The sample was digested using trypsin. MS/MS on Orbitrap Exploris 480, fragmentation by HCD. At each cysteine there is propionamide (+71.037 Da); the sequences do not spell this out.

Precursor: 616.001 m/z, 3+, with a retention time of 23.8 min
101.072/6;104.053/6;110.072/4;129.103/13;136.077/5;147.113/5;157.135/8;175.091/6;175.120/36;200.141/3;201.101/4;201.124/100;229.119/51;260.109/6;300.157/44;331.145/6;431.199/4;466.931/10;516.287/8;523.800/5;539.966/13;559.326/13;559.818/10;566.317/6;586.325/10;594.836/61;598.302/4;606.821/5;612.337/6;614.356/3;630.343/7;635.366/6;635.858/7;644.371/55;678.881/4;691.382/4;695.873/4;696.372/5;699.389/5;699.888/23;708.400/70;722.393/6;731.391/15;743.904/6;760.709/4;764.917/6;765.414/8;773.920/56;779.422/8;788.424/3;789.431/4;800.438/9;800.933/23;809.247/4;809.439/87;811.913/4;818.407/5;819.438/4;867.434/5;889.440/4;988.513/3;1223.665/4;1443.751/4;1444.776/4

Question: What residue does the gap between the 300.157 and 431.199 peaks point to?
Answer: Here the gap is 131.042, a match for methionine (M) with its residue mass of 131.040.

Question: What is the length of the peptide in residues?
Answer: 16 residues long.

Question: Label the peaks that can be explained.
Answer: 175.120 (y_1); 722.393 (y_5); 523.800 (y_8^2); 594.836 (y_10^2); 644.371 (y_11^2); 708.400 (y_12^2); 773.920 (y_13^2); 809.439 (y_14^2); 229.119 (b_2); 300.157 (b_3); 431.199 (b_4); 586.325 (y_10-NH3^2); 635.366 (y_11-H2O^2); 635.858 (y_11-NH3^2); 699.389 (y_12-H2O^2); 699.888 (y_12-NH3^2); 764.917 (y_13-H2O^2); 765.414 (y_13-NH3^2); 800.438 (y_14-H2O^2); 800.933 (y_14-NH3^2); 201.124 (a_2); 260.109 (MQ internal); 331.145 (AMQ internal); 101.072 (imm. Q); 104.053 (imm. M); 136.077 (imm. Y)

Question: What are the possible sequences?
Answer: DIAMQVAAARPEYVRR - 99%

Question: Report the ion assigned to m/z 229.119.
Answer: The annotation at m/z 229.119 is b_2, which stands for the first 2 residues (DI), charge 1+.

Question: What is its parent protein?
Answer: Elongation factor Ts (tsf, A0A1M6B2X9, Desulfofundulus thermosubterraneus), residues 97 to 112.

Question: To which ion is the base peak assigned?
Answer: mz=201.124; ion=a_2; description=the first 2 residues (DI), charge 1+, minus CO

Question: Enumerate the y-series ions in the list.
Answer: y1, y5, y8, y10, y11, y12, y13 and y14.